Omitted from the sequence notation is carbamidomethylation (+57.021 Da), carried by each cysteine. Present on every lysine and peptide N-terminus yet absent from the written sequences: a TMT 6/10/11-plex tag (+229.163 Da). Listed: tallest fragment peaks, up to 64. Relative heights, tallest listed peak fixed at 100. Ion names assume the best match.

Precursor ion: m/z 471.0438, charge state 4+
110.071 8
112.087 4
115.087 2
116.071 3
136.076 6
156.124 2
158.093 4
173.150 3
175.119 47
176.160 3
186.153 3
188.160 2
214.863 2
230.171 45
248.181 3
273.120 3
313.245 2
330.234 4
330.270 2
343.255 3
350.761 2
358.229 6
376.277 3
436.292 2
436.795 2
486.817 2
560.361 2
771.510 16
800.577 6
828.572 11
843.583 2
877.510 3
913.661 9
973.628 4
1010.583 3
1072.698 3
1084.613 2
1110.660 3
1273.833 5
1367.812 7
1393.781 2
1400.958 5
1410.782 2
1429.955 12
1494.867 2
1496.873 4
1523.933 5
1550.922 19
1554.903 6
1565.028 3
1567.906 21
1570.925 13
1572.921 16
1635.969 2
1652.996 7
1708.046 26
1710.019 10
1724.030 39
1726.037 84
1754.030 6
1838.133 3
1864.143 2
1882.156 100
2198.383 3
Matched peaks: {"175.119": "y1", "1010.583": "y6", "1523.933": "y9", "358.229": "b1", "436.292": "b4^2", "486.817": "b5^2", "158.093": "y1-17", "273.120": "y2-17", "330.234": "a1", "112.087": "R-17 immonium", "136.076": "Y immonium", "230.171": "cleaved tag", "436.795": "b4^2 isotope"}
Possible identities:
#1 QGKVTVKYDR (confidence 0.90)
Modified residues: only the fixed ones
Molecular formula: C76[13C]12H148N19[15N]3O22
Calculated monoisotopic mass: 1880.1452 Da
Error: +0.5 ppm
Intensity explained: 21%
Backbone bonds with an ion: 4 of 9
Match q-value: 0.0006
Observed mass: 1880.146 Da
Stretches of unproven order: G2-V4, V6-D9

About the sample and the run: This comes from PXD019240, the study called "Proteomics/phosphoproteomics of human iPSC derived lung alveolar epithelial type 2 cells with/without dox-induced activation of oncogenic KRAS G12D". Sampled organism(s): Homo sapiens. Experimental condition: strain: iPSC line with NKX2-1 GFP and SFTPC tdTomato reporters; material: iPSC-derived alveolar epithelial type 2 cells; genotype: doxycycline-inducible KRAS G12D in AAVS1; extract: whole proteome; tmt mix: doxycycline vs vehicle. Proteins were proteolysed with trypsin. For these measurements the instrument was Q Exactive HF-X. The software merged each recognised isotope cluster into one peak at charge 1.